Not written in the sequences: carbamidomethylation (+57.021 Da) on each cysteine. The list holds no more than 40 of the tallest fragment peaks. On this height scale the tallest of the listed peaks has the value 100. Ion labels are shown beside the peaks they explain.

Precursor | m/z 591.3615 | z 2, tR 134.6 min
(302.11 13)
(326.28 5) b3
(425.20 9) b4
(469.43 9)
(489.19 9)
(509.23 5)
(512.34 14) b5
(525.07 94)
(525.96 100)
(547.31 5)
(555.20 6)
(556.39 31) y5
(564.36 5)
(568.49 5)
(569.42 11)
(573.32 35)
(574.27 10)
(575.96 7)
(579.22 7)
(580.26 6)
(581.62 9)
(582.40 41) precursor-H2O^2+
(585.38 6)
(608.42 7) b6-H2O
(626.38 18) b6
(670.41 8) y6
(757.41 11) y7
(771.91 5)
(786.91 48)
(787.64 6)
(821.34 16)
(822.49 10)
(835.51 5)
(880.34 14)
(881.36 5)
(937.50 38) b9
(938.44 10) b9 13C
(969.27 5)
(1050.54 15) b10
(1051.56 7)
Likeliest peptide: IIVVSNPVDIL
Conf.: 0.85
Next best: ILVVSNPVDIL [0.15]
Formula: C55H96N12O16
Calculated monoisotopic mass: 1180.7067 Da
Mass error: +1.5 ppm
Explained intensity: 31%
Bonds covered: 6 of 10
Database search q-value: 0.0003
Cleavage: one end was not made by the enzyme

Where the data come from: The sample is from Homo sapiens. Experimental condition: method: Orbitrap Fusion Lumos, chymotrypsin digest, CID. Enzyme: chymotrypsin. Fragmentation: CID. Expect fragment mass errors of up to 0.5 m/z.